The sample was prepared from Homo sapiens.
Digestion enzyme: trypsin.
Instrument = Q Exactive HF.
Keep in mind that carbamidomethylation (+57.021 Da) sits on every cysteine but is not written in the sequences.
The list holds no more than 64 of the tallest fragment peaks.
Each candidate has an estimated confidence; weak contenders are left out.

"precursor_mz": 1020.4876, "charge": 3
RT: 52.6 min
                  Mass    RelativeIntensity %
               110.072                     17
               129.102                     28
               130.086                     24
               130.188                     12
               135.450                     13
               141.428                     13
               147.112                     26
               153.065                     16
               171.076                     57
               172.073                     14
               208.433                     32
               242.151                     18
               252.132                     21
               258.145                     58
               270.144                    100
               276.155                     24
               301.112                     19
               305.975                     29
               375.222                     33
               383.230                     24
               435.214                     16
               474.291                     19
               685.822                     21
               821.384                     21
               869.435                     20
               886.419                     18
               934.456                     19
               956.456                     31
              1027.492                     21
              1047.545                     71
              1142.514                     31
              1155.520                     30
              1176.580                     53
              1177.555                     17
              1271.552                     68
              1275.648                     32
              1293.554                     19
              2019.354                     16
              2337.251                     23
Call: [+42.0106]-AGVLADDHLIEVNGENVEDASHEEVVEK
Est. probability: 85%
Next best: none in contention
Chemical formula: C129H203N35O51
Theoretical neutral mass: 3058.4367 Da
Explained intensity: 83%
Bond coverage: 18 of 27
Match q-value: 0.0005
Observed mass: 3058.441 Da
Matched peaks: 270.144 [b3], 1047.545 [b10], 1271.552 [y11], 258.145 [y2-H2O], 171.076 [b2], 1176.580 [b11], 375.222 [y3], 1275.648 [b12], 1142.514 [y10], 956.456 [y8], 1155.520 [b22-H2O 2+], 129.102 [y1-H2O], 147.112 [y1], 383.230 [b4], 130.086 [y1-NH3], 276.155 [y2], 685.822 [y12 2+], 252.132 [b3-H2O], 1027.492 [y9], 821.384 [b8], 869.435 [y7], 301.112 [internal NGE], 934.456 [b9], 474.291 [y4], 242.151 [a3], 886.419 [b17-NH3 2+], 110.072 [imm H], 435.214 [y7 2+], 153.065 [b2-H2O]